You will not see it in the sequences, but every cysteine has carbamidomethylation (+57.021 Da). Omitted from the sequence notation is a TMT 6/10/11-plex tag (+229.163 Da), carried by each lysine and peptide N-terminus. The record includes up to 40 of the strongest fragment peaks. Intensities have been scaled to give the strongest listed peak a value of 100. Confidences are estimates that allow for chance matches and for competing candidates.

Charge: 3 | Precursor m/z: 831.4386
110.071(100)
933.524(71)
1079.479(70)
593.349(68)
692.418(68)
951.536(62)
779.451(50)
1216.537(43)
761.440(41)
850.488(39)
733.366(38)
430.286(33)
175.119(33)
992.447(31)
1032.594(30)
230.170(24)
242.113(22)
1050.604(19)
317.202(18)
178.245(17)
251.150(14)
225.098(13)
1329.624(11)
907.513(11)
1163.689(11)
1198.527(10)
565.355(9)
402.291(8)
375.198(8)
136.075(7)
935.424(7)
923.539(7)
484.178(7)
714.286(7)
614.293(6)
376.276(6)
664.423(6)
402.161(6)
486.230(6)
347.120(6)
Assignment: SLYVSATVILHSGSDMVQAER - secure, 99%
Modified residues: only the fixed ones
Molecular formula: C105[13C]4H179N28[15N]O35S
Bonds covered: 16 of 20
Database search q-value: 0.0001
From protein: Complement C3 (C3, P01024)
Organism: Homo sapiens
Neutral mass: 2491.294 Da
Residues whose order the peaks leave open: S14-D15, M16-Q18, A19-E20
Assigned peaks:
| m/z | ion |
|---|---|
| 175.119 | y1+ |
| 375.198 | y3+ |
| 733.366 | y6+ |
| 935.424 | y8+ |
| 992.447 | y9+ |
| 1079.479 | y10+ |
| 1216.537 | y11+ |
| 1329.624 | y12+ |
| 317.202 | b1+ |
| 430.286 | b2+ |
| 593.349 | b3+ |
| 692.418 | b4+ |
| 779.451 | b5+ |
| 850.488 | b6+ |
| 951.536 | b7+ |
| 1050.604 | b8+ |
| 1163.689 | b9+ |
| 486.230 | y4-NH3+ |
| 1198.527 | y11-H2O+ |
| 761.440 | b5-H2O+ |
| 933.524 | b7-H2O+ |
| 1032.594 | b8-H2O+ |
| 402.291 | a2+ |
| 565.355 | a3+ |
| 664.423 | a4+ |
| 923.539 | a7+ |
| 225.098 | int. HS |
| 251.150 | int. LH |
| 347.120 | int. SGSD |
| 110.071 | imm(H) |
| 136.075 | imm(Y) |
| 230.170 | intact tag |

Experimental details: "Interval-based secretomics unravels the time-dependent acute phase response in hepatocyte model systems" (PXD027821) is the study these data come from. The origin of the sample is Homo sapiens. Recorded for this sample: material: secretome (cell culture supernatant). Protein cleavage by trypsin. Note that the instrument was Q Exactive.